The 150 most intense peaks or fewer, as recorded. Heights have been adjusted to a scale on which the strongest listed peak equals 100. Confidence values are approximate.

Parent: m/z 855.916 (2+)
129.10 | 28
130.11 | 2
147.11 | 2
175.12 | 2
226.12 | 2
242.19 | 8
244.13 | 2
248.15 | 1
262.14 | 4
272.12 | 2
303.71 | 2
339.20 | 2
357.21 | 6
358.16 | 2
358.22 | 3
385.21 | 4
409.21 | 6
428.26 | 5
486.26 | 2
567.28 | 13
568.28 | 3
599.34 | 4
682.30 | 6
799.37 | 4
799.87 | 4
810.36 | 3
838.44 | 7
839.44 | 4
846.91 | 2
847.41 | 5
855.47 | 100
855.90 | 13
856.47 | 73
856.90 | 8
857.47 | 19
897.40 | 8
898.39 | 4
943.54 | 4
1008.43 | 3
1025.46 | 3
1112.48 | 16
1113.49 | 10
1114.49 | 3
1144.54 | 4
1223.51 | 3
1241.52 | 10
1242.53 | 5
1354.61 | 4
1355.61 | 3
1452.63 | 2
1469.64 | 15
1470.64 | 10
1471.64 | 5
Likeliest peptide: LKDLESQSQDGTFDK 99%
Formula: C72H115N19O29; Calculated mass: 1709.8108 Da; Matched intensity: 45%; Bond coverage: 13 of 14; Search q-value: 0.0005; Order not fixed by the main ion series: G11-T12
Peak identities: 129.10 (y1-H2O), 130.11 (y1-H2O isotope), 147.11 (y1), 242.19 (b2), 244.13 (y2-H2O), 262.14 (y2), 339.20 (b3-H2O), 357.21 (b3), 358.22 (b3 isotope), 409.21 (y3), 567.28 (y5), 568.28 (y5 isotope), 599.34 (b5), 682.30 (y6), 799.37 (y14 2+), 810.36 (y7), 846.91 (precursor-H2O 2+), 847.41 (precursor-NH3 2+), 897.40 (y8), 1008.43 (y9-NH3), 1025.46 (y9), 1112.48 (y10), 1113.49 (y10 isotope), 1114.49 (y10 2nd isotope), 1144.54 (b10), 1223.51 (y11-H2O), 1241.52 (y11), 1242.53 (y11 isotope), 1354.61 (y12), 1355.61 (y12 isotope), 1452.63 (y13-NH3), 1469.64 (y13), 1470.64 (y13 isotope), 1471.64 (y13 2nd isotope)

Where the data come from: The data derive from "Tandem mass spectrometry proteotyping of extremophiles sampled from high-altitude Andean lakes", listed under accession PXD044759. Sample conditions: organism: unclassified Chromatiaceae bacterium; strain: isolate SS13; material: cells. Protease used: trypsin. Instrument | Q Exactive HF.